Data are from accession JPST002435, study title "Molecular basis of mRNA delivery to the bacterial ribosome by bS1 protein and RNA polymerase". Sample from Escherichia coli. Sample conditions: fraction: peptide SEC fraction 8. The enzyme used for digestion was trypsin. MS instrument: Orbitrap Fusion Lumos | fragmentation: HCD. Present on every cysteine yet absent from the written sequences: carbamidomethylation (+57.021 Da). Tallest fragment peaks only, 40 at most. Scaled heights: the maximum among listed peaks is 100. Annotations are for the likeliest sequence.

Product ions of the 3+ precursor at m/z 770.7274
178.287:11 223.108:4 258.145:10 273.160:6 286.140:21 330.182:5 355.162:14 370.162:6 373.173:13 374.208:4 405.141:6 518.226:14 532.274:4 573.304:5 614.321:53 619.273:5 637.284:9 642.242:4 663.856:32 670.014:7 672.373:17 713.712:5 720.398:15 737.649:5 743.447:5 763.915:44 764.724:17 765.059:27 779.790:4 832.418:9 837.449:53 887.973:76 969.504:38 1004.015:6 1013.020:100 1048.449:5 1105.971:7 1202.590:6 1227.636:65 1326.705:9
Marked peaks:
258.145 a3
286.140 b3
355.162 b4-H2O
373.173 b4
518.226 b5-H2O
532.274 y4
614.321 y11^2+
619.273 b6-H2O
637.284 b6
663.856 y12^2+
720.398 y13^2+
763.915 y14^2+
764.724 precursor-H2O^3+
765.059 precursor-NH3^3+
832.418 y7
837.449 y15^2+
887.973 y16^2+
969.504 y17^2+
1004.015 y18-H2O^2+
1013.020 y18^2+
1227.636 y11
1326.705 y12
Ranking: {"DGISYTFSIVPNALGKDDE(me)VR": "about even", "DGISYTFSIVPNALGKDD(me)EVR": "less likely"}
The site of the modification is ambiguous.
Organism: Escherichia coli